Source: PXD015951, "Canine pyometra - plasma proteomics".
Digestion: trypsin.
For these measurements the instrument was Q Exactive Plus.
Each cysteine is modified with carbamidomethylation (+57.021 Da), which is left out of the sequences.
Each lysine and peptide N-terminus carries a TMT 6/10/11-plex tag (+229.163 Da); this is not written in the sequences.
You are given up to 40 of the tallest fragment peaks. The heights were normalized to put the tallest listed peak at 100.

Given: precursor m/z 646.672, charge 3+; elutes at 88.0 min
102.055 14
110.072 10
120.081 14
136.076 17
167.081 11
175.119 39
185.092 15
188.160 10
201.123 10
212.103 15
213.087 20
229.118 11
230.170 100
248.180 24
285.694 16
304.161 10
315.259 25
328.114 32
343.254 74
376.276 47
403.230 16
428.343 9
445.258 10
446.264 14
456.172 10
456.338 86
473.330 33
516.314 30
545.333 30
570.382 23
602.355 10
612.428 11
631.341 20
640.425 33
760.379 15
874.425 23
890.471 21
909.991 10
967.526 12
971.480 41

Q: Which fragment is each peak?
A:
102.055	Imm-E
167.081	internal PS-H2O
175.119	y1
185.092	internal PS
201.123	internal DI-CO
212.103	internal PN
213.087	internal PD
229.118	internal DI
230.170	cleaved tag
304.161	y2
315.259	a1
328.114	internal PDD
343.254	b1
403.230	y3
428.343	a2
456.172	internal DPNE
456.338	b2
516.314	y4
612.428	a4
631.341	y5
640.425	b4
760.379	y6
874.425	y7
967.526	b7
971.480	y8

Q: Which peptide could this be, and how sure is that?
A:
#1 IIPSPDDPNEDIVER, 99%

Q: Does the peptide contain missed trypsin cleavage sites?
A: Missed sites: 0.

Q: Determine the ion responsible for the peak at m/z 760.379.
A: The annotation at m/z 760.379 is y6, which stands for the last 6 residues (EDIVER), charge 1+.

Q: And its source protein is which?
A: Joining chain of multimeric IgA and IgM (JCHAIN, A0A8C0Q3V1), residues 46 to 60.